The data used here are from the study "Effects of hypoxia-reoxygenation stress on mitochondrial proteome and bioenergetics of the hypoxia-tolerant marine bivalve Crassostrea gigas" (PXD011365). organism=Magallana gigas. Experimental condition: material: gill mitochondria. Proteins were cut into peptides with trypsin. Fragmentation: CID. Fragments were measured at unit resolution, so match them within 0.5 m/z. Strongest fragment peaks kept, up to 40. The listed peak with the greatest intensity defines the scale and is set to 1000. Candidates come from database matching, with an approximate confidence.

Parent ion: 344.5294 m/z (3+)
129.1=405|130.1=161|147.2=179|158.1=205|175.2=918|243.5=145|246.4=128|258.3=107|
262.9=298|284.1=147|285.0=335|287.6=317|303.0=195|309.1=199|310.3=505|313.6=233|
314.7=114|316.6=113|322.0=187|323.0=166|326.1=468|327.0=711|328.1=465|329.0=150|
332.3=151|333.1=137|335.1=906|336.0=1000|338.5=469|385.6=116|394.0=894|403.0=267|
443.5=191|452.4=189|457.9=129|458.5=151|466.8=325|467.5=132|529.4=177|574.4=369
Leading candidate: KESAIEQVK - probable
PTMs: none
Elemental formula: C44H78N12O16
Backbone bonds with an ion: 6 of 8
Precursor neutral mass: 1030.566 Da
Residues whose order the peaks leave open: S3-A4, E6-Q7
Fragment assignments: 394.0 -> b7^2+, 338.5 -> p-H2O^3+, 129.1 -> y1-H2O, 309.1 -> y5^2+, 443.5 -> b8^2+ or y8-H2O^2+, 452.4 -> y8^2+, 147.2 -> y1, 529.4 -> b5, 246.4 -> y2, 258.3 -> b2